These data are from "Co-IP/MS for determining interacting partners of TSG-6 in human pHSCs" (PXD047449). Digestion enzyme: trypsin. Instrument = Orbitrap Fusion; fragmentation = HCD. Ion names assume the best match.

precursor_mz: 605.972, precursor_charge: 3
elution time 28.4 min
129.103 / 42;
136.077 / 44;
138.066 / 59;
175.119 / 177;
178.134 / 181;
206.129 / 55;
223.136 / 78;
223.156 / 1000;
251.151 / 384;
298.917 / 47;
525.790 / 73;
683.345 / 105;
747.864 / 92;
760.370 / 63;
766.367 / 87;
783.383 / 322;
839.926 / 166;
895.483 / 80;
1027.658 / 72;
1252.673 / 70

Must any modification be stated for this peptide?
None.

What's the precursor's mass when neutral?
M = (m/z − 1.00728) × 3 = 1814.894 Da.

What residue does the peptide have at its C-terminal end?
Arginine (R)

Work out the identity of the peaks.
y1 = 175.119, y8^2 = 525.790, y11^2 = 683.345, y12^2 = 747.864, y13^2 = 783.383, y14^2 = 839.926, b2 = 251.151, a2 = 223.156, Y immonium = 136.077

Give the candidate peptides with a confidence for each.
1. HIAEEADRKYEEVAR - almost certain